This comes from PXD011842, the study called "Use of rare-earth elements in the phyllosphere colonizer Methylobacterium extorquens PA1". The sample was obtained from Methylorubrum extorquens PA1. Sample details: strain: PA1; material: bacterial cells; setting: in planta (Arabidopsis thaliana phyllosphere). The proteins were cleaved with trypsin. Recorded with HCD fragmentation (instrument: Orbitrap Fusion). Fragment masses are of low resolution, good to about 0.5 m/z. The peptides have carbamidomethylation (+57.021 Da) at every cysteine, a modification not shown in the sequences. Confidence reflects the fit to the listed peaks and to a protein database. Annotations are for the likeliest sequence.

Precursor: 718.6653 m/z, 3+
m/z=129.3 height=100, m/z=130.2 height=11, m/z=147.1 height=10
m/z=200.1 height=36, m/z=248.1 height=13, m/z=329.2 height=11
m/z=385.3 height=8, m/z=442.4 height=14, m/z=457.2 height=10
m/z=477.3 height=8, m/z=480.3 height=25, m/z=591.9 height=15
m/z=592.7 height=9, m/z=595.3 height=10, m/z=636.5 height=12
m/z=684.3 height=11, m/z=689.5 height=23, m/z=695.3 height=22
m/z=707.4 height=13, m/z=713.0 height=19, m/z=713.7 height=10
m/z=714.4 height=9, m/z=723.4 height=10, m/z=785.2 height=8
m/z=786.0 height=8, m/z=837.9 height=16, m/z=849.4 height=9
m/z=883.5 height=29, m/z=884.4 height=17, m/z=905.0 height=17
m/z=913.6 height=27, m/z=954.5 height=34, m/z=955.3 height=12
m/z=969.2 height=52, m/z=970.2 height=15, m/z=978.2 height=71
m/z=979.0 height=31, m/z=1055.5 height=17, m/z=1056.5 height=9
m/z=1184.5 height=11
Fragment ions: 147.1 [y1]; 480.3 [y4]; 595.3 [y5]; 723.4 [y6]; 883.5 [y7]; 442.4 [y7^2]; 954.5 [y8]; 1055.5 [y9]; 1184.5 [y10]; 785.2 [y14^2]; 849.4 [y15^2]; 913.6 [y16^2]; 978.2 [y17^2]; 695.3 [y18^3]; 200.1 [b2]; 329.2 [b3]; 457.2 [b4]; 714.4 [b6]; 636.5 [b12^2]; 837.9 [b15^2]; 129.3 [y1-H2O]; 969.2 [y17-H2O^2]; 591.9 [b11-H2O^2]; 707.4 [b13-H2O^2]; 713.0 [precursor-H2O^3]; 884.4 [y7 M+1]; 955.3 [y8 M+1]; 1056.5 [y9 M+1]
Proposed peptide: AKEQEKAGQETACQDTMTK
Probability correct: 99%
PTMs: only the fixed ones
Elemental formula: C85H144N26O35S2
Share of listed intensity explained: 79%
Backbone bonds with an ion: 14 of 18
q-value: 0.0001
From protein: Cell envelope biogenesis protein TolA (KEC54_10485, A0A1P8QVN2)
Protein positions: 92-110
Stretches of unproven order: A7-Q9, T16-T18